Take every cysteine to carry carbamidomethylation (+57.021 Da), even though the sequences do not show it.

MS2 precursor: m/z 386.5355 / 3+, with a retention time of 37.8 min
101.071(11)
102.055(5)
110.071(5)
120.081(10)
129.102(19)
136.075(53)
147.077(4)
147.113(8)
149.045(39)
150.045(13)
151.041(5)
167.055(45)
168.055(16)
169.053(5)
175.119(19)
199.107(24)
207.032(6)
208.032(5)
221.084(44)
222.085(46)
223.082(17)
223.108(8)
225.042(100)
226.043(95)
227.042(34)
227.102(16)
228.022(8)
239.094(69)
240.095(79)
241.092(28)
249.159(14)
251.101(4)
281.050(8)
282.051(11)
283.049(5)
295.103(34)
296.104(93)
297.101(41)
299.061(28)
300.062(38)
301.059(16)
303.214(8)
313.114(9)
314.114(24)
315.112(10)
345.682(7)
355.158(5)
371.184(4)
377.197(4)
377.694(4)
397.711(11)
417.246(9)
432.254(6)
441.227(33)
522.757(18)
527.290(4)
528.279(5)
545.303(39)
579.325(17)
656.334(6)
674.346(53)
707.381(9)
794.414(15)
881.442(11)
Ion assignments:
- y1 +R, 175.119
- y2 +K, 303.214
- y3 +E, 432.254
- y4 +F, 579.325
- y5 +Q, 707.381
- y6 +S, 794.414
- y6²⁺, 397.711
- y7 +S, 881.442
- y7²⁺, 441.227
- y8²⁺ +Y, 522.757
- y5-NH3²⁺, 345.682
- a2, 249.159
- immonium Q, 101.071
- immonium E, 102.055
- immonium F, 120.081
- immonium Y, 136.075
Candidates: {"IYSSQFEKR": 0.99}
Molecular formula: C52H80N14O16
Monoisotopic mass: 1156.5877 Da
Precursor mass error: -2.6 ppm
Cleavages seen: 8 of 8
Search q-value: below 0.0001
Neutral mass: 1156.585 Da
Order not shown by the fragments: none

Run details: Proteins were cut into peptides with trypsin. For these measurements the instrument was Orbitrap Exploris 480 and fragmentation was done by HCD.